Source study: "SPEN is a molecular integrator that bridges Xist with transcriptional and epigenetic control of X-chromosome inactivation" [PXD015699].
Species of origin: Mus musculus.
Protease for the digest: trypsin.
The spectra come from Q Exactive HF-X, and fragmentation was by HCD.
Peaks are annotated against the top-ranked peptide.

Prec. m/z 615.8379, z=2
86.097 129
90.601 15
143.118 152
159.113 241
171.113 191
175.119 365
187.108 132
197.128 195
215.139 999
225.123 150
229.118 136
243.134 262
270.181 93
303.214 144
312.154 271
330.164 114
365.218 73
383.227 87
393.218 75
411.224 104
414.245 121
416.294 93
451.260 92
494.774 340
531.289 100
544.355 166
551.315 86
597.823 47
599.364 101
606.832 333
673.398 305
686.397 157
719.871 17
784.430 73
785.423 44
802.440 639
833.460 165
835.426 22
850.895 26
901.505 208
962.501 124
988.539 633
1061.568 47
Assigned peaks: 86.097: immonium L/I; 159.113: internal SV-CO; 175.119: y1; 187.108: internal SV; 215.139: a2; 225.123: b2-H2O; 229.118: internal VE; 243.134: b2; 303.214: y2; 312.154: b3-H2O; 330.164: b3; 411.224: b4-H2O; 416.294: y3; 451.260: y7++; 494.774: y8++; 544.355: y4; 551.315: y9++; 606.832: prec-H2O++; 673.398: y5; 784.430: y6-H2O; 802.440: y6; 901.505: y7; 988.539: y8
Putative peptide: ELSVEEQIKR
Probability: 99%
Next best: -
Theoretical neutral mass: 1229.6616 Da | Precursor error: -0.3 ppm | Explained intensity: 76% | Bond coverage: 9 of 9 | Protein match: LIM domain and actin-binding protein 1 (Lima1, Q9ERG0) | Taxon: Mus musculus | Observed mass: 1229.661 Da | Order not shown by the fragments: none
Apparently also in the isolation window: GIVEFSGKPAAR, charge 2, m/z 616.34; its peaks: 171.113: b2; 270.181: b3; 414.245: y4; 599.364: y6; 686.397: y7; 833.460: y8; 962.501: y9; 1061.568: y10